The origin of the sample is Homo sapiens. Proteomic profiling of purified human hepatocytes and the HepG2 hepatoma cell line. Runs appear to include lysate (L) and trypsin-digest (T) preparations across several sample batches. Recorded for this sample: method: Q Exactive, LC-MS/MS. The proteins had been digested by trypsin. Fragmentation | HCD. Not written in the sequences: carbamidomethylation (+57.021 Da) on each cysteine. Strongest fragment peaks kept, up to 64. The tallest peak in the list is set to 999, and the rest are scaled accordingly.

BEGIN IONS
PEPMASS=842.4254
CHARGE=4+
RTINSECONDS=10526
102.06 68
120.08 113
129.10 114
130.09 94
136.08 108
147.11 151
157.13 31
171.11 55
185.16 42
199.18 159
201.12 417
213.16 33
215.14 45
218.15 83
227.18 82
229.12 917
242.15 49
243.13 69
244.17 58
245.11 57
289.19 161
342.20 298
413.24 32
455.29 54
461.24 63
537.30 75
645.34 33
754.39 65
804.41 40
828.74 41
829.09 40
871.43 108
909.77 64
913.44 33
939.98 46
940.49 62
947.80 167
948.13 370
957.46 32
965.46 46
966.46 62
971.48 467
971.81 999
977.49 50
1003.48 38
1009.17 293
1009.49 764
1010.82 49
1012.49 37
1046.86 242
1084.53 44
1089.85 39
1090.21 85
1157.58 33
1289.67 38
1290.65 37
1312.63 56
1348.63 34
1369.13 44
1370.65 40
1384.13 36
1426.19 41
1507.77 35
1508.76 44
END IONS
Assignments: y1 +K = 147.11, y2 +A = 218.15, y3 +A = 289.19, y5 +GD = 461.24, y10(2+) = 537.30, y12 +TD = 1289.67, y12(2+) = 645.34, y14 +AF = 1507.77, y14(2+) = 754.39, y18(2+) = 977.49, y26(3+) = 947.80, y27(3+) +A = 971.48, y28(3+) +I = 1009.17, y29(3+) +I = 1046.86, b2 +VE = 229.12, b3 +I = 342.20, b4 +I = 455.29, y1-18 = 129.10, y1-17 = 130.09, b18-17(2+) = 957.46, a2 = 201.12, internal VA = 171.11, internal II-28 = 199.18, internal EI-28 = 215.14, internal II = 227.18, internal EI = 243.13, internal IIAN(deam) = 413.24, Imm-E = 102.06, Imm-F = 120.08, Imm-Y = 136.08, y26(3+) 13C = 948.13
Candidate: VEIIAN(deam)DQGNRTTPSYVAFTDTERLIGDAAK
Conf.: 0.35
Competing matches: VEIIANDQGN(deam)RTTPSYVAFTDTERLIGDAAK (0.30); VEIIANDQ(deam)GNRTTPSYVAFTDTERLIGDAAK (0.20)
Localization is not certain.
Precursor neutral mass: 3365.672 Da